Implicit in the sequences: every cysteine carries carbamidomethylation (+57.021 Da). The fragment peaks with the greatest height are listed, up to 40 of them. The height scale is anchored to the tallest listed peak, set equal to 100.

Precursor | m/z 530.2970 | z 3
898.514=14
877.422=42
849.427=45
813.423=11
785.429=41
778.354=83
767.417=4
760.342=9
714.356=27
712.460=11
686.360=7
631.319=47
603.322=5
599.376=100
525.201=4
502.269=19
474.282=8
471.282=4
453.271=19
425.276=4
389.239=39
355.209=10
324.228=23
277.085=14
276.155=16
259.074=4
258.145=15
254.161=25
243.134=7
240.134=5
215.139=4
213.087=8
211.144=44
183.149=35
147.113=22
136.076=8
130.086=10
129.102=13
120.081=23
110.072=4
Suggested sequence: RPTFEM[+15.9949]VIPILEK
Match probability: 0.99
Alternative assignments: none in contention
Modified residues: oxidation on M6 | Elemental formula: C73H121N17O20S | Calculated monoisotopic mass: 1587.8695 Da | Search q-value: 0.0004
Marked peaks:
120.08,imm. F
129.10,y1-H2O
130.09,y1-NH3
147.11,y1
183.15,IP-CO internal
211.14,IP internal
215.14,LE-CO internal
243.13,LE internal
254.16,b2
258.15,y2-H2O
259.07,EM[+15.9949]-H2O internal
276.16,y2
277.09,EM[+15.9949] internal
324.23,IPI internal
355.21,b3
389.24,y3
453.27,PILE internal
525.20,TFEM[+15.9949] internal
599.38,y5
603.32,a5
631.32,b5
712.46,y6
714.36,b6-CH4SO
760.34,b6-H2O
778.35,b6
813.42,b7-CH4SO
849.43,a7
877.42,b7

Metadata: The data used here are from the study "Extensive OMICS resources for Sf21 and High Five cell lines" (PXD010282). Organisms in this study: Spodoptera frugiperda and Trichoplusia ni. Cell pellets lysed by sonication in RapiGest, reduced/alkylated, TCA precipitated, LysC/trypsin digested, HLB desalted, offline high-pH RP fractionation into 10 pooled fractions; nanoLC-MS/MS DDA HCD on Orbitrap Fusion Lumos. The protease used was trypsin. Peaks come from MaxQuant's processed lists, in which most multiply charged fragments are given as 1+.